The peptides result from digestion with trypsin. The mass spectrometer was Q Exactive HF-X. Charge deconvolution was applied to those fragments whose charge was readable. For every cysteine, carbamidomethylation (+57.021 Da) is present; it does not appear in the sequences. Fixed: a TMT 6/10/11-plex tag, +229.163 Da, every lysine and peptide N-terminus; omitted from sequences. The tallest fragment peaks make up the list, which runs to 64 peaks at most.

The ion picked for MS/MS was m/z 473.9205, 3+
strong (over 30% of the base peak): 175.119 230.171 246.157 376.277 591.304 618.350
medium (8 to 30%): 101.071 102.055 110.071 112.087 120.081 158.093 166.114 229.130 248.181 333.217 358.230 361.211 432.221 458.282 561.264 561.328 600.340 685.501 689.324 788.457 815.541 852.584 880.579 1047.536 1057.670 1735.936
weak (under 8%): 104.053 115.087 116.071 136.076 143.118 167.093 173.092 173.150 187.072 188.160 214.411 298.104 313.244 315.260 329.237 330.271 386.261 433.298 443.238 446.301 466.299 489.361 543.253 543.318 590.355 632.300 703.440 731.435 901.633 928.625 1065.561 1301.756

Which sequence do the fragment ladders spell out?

Converting the precursor at m/z 473.9205 (3+) to neutral mass gives 1418.740 Da.

y ladder (C-terminus first), start = water + proton (19.018):
y1 175.119: +156.101 = R
y2 246.157: +71.038 = A
y(n) 432.221: +186.064 = tentatively W, or A + D, or E + G, order unknown
y(n) 561.264: +129.043 = E
y(n) 632.300: +71.036 = A
y(n) 689.324: +57.024 = G
Taking the last y ion from MH+ leaves 730.42 = residues not identified by this step

From the N-terminus, the b series, with one proton (1.007) as its origin:
b1 361.211: +360.204 = M with the terminal +229.16
b3 561.328: +200.117 = tentatively L/I + S, or T + V, order unknown
b4 618.350: +57.022 = G
b5 731.435: +113.085 = L/I
b6 788.457: +57.022 = G

These steps get as far as M[200.117]GLGAE[186.064]AR, leaving the gaps open. L is written for L/I.

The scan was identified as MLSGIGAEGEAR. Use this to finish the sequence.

200.117 Da is LS, whose residues add up to 200.116.
186.064 Da is GE, whose residues add up to 186.064.
Its calculated mass is 1418.739 Da, and the precursor gives 1418.740.

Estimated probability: 99%
Fragment matches: whole tag at 230.17 | b4 at 618.35 | y1 at 175.12 | y2 at 246.16 | y4 at 432.22 | y7 at 689.32 | b3 at 561.33 | b1 at 361.21 | y5 at 561.26 | immonium E at 102.06 | y1-NH3 at 158.09 | b6 at 788.46 | immonium R-NH3 at 112.09 | y2-NH3 at 229.13 | a1 at 333.22 | b4-H2O at 600.34 | immonium M at 104.05 | b3-H2O at 543.32 | y6 at 632.30 | a5 at 703.44 | b5 at 731.44 | a4 at 590.36 | internal EG at 187.07 | y5-H2O at 543.25 | a2 at 446.30